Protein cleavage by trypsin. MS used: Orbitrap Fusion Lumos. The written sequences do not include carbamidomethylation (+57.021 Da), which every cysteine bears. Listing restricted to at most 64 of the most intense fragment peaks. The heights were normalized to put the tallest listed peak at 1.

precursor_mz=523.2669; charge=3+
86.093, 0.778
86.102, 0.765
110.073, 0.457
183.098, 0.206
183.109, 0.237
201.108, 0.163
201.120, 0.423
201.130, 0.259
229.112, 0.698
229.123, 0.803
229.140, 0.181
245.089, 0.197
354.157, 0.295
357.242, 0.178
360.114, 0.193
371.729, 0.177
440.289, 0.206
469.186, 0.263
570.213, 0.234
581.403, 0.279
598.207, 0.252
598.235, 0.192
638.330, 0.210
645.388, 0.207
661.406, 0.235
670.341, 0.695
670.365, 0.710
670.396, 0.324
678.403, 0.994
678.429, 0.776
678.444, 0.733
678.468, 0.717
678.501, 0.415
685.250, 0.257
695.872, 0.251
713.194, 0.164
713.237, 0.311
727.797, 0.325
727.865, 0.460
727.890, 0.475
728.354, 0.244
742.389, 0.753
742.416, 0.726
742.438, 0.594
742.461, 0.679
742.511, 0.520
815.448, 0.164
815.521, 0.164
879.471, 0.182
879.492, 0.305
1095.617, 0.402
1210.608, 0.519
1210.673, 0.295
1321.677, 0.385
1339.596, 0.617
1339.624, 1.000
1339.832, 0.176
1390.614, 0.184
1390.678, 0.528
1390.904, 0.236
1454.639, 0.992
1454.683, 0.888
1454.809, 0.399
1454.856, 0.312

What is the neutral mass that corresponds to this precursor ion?
In daltons, 1566.779, from (m/z − 1.00728) × 3.

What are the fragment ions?
645.388 is y5, 742.438 is y6, 371.729 is y6^2, 879.492 is y7, 1095.617 is y9, 1210.608 is y10, 1339.624 is y11, 670.341 is y11^2, 1454.639 is y12, 727.865 is y12^2, 229.123 is b2, 678.444 is y6-64, 1321.677 is y11-18, 638.330 is y11-64^2, 1390.678 is y12-64, 86.093 is a1, 201.120 is a2, 360.114 is internal DED, 110.073 is Imm-H, 728.354 is y12^2 iso1

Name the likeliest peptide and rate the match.
1. LDEDSEHPPM(ox)ILR, probability 0.98